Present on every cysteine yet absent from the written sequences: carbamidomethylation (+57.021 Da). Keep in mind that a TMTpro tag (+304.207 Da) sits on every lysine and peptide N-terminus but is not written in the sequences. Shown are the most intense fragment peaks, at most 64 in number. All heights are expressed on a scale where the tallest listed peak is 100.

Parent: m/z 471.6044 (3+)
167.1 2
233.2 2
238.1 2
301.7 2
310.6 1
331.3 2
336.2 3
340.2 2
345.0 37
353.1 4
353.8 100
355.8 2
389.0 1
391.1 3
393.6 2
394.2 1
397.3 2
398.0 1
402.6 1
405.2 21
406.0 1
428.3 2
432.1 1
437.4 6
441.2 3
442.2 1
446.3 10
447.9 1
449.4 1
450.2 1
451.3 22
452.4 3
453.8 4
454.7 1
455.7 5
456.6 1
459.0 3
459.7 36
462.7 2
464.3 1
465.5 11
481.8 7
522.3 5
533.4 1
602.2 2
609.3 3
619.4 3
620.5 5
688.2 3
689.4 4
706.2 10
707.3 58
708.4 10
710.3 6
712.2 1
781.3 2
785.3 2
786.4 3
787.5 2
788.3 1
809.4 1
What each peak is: y1 at 451.3, y2 at 522.3, y3 at 609.3, y4 at 706.2, y4(2+) at 353.8, b4 at 620.5, b5 at 707.3, b7(2+) at 446.3, b8(2+) at 481.8, b6-H2O at 786.4, b5-H2O(2+) or y4-H2O(2+) at 345.0, precursor-H2O(3+) at 465.5, y1 iso1 at 452.4, b5 iso1 at 708.4
Peptide: GGNSSPSAK
Conf.: very high, 99%
Other contenders: none found
Modified residues: only the fixed ones
Molecular formula: C47[13C]14H103N13[15N]4O20
Matched intensity: 65%
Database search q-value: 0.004
Peptide ends: one end was not made by the enzyme
Order not shown by the fragments: G1-S4

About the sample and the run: Origin (species): Mus musculus. Protease for the digest: trypsin. These are CID spectra acquired on Orbitrap Eclipse. Expect fragment mass errors of up to 0.5 m/z.